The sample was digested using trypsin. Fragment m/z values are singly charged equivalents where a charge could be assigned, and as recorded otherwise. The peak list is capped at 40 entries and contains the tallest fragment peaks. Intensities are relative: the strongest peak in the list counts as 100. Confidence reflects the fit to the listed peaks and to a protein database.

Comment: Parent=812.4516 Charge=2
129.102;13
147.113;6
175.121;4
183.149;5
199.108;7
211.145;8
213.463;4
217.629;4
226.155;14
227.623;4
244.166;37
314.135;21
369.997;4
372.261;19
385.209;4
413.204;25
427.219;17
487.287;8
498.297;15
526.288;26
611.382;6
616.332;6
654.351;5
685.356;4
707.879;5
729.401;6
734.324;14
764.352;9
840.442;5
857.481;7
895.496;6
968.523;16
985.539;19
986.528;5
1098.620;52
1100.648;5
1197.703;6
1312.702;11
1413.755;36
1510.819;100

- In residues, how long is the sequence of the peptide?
  A total of 14 residues.

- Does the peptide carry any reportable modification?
  Modifications to report: none.

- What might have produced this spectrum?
  1. LPTDVLQQLEDKPK (confidence 0.99)

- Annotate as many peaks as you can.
  1510.819 = y13, 1098.620 = y9, 244.166 = y2, 1413.755 = y12, 526.288 = b5, 413.204 = int PTDV, 314.135 = int PTD, 985.539 = y8, 372.261 = y3, 427.219 = b4, 968.523 = y8-NH3, 226.155 = y2-H2O, 129.102 = y1-H2O, 1312.702 = y11, 211.145 = b2, 487.287 = y4, 199.108 = int PT, 857.481 = y7, 729.401 = y6, 1197.703 = y10, 147.113 = y1, 616.332 = y5, 895.496 = b8, 840.442 = y7-NH3, 654.351 = int PTDVLQ, 183.149 = a2